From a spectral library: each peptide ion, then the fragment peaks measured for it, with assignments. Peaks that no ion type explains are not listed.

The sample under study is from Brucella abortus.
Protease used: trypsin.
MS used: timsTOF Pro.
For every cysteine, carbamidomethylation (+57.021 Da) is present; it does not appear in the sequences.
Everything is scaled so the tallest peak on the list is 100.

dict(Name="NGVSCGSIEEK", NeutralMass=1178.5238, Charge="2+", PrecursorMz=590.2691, x=np.array([243.148, 254.113, 271.139, 341.143, 358.168, 387.190, 405.202, 605.314, 662.336, 805.346, 822.366, 909.398, 1008.467, 1179.534]), relInt=np.array([7, 7, 47, 6, 6, 6, 4, 10, 51, 6, 37, 100, 14, 21]), annotation=["a3", "b3-NH3", "b3", "b4-NH3", "b4", "y3-H2O", "y3", "y5", "y6", "y7-NH3", "y7", "y8", "y9", "prec"])
Reliability: 99%

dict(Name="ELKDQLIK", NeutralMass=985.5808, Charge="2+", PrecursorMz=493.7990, x=np.array([215.137, 357.175, 373.281, 411.746, 429.278, 468.248, 484.315, 485.275, 596.300, 598.354, 616.363, 709.387, 727.396, 744.462, 840.482, 986.589]), relInt=np.array([9, 38, 16, 9, 13, 35, 10, 26, 32, 54, 73, 40, 18, 82, 14, 100]), annotation=["a2", "int. DQL", "y3", "b7-H2O^2", "y7^2", "b4-H2O", "y4-NH3", "int. LKDQ", "b5-H2O", "y5-H2O", "y5", "b6-H2O", "b6", "y6", "b7", "prec"])
Reliability: 99%

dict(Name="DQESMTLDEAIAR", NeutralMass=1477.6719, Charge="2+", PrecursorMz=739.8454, x=np.array([227.070, 244.091, 356.115, 373.136, 430.281, 442.155, 460.170, 559.314, 573.197, 674.255, 674.346, 682.328, 692.255, 787.433, 888.486, 1019.522, 1106.554, 1235.592]), relInt=np.array([12, 28, 11, 19, 10, 32, 26, 15, 26, 13, 67, 9, 25, 100, 84, 40, 69, 22]), annotation=["b2-NH3", "b2", "b3-NH3", "b3", "y4", "b4-H2O", "b4", "y5", "b5-H2O", "b6-H2O", "y6", "y12^2", "b6", "y7", "y8", "y9", "y10", "y11"])
Reliability: 99%

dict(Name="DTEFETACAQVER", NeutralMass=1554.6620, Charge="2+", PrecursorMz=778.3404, x=np.array([304.161, 493.191, 531.284, 622.229, 661.294, 762.366, 769.836, 776.308, 833.403, 834.403, 934.439, 1063.481]), relInt=np.array([31, 32, 40, 28, 34, 21, 27, 31, 28, 29, 71, 100]), annotation=["y2", "b4", "y4", "b5", "y11-H2O^2", "y6", "prec-NH3^2", "b7-H2O", "y7", "y7+i", "y8", "y9"])
Reliability: 99%